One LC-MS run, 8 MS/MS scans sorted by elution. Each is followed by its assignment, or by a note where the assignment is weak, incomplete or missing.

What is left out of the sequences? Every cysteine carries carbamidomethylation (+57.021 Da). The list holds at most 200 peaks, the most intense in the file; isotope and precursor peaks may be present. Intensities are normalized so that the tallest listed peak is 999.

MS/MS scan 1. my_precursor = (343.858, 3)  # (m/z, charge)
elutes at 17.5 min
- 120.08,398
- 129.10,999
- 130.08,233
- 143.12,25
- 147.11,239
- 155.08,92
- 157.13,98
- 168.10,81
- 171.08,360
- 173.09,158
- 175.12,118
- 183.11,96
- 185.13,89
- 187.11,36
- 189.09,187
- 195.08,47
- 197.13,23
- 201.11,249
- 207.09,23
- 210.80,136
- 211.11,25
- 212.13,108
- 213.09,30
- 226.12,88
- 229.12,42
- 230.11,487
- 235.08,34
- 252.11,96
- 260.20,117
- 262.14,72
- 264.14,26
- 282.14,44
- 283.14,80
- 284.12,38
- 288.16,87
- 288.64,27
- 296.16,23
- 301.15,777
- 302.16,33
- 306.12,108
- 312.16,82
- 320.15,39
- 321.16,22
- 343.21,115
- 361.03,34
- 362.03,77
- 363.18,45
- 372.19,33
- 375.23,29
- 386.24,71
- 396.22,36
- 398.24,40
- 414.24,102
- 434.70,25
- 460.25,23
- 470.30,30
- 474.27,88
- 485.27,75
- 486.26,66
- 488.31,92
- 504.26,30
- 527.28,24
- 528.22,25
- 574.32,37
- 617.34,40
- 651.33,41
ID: NNELALDLK
Reliability: 0.40
Other possibilities: something else 0.60
Annotated peaks:
y1-H2O: 129.10
y1-NH3: 130.08
y1: 147.11
y2: 260.20
y3: 375.23
y4-H2O: 470.30
y4: 488.31

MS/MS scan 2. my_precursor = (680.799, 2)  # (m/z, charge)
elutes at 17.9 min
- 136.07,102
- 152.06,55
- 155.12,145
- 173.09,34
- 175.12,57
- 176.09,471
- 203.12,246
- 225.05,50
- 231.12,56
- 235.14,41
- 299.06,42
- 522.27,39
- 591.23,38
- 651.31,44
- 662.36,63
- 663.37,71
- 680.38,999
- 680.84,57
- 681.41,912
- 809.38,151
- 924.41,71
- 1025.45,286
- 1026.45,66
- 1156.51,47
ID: unassigned

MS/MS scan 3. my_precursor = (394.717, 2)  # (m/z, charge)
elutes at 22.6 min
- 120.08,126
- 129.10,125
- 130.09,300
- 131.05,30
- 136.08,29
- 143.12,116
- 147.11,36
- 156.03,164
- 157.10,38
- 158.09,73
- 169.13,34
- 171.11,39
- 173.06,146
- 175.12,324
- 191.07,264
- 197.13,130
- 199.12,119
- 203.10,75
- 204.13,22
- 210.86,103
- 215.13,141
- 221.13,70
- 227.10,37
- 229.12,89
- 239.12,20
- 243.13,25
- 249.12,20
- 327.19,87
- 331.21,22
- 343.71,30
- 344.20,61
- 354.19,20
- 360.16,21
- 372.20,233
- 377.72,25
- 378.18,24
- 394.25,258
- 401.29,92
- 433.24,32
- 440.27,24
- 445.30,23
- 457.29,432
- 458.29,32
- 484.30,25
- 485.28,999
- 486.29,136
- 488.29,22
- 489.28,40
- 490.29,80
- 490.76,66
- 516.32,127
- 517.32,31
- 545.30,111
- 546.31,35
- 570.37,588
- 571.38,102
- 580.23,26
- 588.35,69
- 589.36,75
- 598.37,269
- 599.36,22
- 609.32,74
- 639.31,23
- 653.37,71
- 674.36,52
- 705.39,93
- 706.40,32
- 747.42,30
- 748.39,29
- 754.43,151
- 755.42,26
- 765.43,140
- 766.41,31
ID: RSGALIDG
Reliability: 0.35
Other possibilities: something else 0.65
Annotated peaks:
y2-H2O: 173.06
y2: 191.07
a4: 344.20
b4-H2O: 354.19
b4: 372.20
a5: 457.29
a5 isotope: 458.29
b5: 485.28
b5 isotope: 486.29
a6: 570.37
a6 isotope: 571.38
b6: 598.37

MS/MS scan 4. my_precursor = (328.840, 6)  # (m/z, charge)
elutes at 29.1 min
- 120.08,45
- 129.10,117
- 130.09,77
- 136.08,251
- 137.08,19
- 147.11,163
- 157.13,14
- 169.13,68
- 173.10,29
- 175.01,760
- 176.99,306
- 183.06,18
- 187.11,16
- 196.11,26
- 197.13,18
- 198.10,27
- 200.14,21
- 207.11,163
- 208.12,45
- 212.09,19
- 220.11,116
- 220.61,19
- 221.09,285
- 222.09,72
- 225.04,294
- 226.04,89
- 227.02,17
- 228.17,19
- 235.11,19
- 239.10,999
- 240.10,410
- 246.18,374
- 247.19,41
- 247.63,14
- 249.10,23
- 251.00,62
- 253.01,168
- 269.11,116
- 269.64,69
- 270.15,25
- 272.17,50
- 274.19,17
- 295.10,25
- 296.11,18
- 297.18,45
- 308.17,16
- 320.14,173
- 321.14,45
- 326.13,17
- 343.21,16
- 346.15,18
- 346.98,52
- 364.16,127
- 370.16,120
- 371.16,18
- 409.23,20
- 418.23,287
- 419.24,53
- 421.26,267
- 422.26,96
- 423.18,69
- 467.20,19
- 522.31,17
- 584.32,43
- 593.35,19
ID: unknown

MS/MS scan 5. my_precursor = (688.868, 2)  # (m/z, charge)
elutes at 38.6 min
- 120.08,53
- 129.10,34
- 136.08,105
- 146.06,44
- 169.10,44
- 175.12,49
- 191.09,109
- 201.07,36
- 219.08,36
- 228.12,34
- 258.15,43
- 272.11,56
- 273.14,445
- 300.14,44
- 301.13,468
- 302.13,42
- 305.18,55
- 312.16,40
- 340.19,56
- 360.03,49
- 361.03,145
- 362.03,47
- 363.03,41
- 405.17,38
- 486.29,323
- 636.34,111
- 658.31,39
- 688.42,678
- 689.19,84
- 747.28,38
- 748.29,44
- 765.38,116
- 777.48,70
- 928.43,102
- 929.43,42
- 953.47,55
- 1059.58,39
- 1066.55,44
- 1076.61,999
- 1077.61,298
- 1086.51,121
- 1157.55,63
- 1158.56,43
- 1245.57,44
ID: no reliable match

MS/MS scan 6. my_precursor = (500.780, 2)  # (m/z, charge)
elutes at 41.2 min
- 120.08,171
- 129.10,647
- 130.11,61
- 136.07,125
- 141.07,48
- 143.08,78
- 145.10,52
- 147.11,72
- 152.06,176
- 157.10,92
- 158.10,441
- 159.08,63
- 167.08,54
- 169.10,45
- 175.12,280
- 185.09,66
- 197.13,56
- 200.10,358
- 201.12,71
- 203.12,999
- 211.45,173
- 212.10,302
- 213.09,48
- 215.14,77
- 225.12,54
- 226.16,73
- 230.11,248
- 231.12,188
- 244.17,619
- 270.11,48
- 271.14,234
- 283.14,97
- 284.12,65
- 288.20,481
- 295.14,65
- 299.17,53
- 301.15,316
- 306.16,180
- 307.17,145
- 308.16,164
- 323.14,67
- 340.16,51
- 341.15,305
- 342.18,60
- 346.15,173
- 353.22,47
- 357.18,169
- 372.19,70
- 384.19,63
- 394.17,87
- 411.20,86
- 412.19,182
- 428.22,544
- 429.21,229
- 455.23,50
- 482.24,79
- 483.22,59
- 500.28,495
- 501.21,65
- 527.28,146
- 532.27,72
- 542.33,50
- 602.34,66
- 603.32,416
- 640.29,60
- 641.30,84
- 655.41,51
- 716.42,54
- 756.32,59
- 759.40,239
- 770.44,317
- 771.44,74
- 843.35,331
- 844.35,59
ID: MVDLQAVPK
Reliability: 0.80
Other possibilities: something else 0.20
Annotated peaks:
y1-H2O: 129.10
y1-H2O isotope: 130.11
y1: 147.11
a2: 203.12
y2-H2O: 226.16
y2: 244.17
int QAV: 299.17
b3: 346.15
int DLQ: 357.18
int DLQA: 428.22
y5: 542.33
b6-NH3: 641.30
y6: 655.41
y7: 770.44
y7 isotope: 771.44

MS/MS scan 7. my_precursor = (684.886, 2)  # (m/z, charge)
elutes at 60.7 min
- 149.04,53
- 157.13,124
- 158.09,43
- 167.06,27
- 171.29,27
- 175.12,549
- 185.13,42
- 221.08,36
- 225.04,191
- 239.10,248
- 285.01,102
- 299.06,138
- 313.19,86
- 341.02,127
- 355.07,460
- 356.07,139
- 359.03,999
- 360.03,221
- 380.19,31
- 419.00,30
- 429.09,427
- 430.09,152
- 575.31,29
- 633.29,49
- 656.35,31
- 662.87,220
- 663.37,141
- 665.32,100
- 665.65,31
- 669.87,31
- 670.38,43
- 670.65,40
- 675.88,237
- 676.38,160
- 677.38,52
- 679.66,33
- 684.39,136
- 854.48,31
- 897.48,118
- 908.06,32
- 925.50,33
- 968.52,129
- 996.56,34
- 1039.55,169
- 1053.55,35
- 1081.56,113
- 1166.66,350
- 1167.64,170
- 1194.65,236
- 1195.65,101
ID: unknown

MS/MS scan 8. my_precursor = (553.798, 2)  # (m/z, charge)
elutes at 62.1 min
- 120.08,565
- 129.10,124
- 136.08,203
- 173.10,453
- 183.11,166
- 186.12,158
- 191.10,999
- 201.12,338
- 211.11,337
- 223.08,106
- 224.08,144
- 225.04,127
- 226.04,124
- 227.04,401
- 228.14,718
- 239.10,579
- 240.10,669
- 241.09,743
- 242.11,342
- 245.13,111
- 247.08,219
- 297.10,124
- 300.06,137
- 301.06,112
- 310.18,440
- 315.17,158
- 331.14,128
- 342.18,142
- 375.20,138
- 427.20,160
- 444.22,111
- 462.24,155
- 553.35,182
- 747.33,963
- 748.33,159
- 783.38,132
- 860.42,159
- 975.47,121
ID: LNFSLQNVTA
Reliability: 0.80
Other possibilities: something else 0.20
Annotated peaks:
immonium F: 120.08
y2: 191.10
b2-NH3: 211.11
b2: 228.14
int NVT: 315.17
b3: 375.20
b4-H2O: 444.22
b4: 462.24

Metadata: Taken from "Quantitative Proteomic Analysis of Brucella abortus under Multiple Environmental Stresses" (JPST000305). Species of origin: Brucella abortus. Recorded for this sample: strain: 104-M; material: cells. The protein sample was treated with trypsin for digestion. The instrument in this experiment was Q Exactive.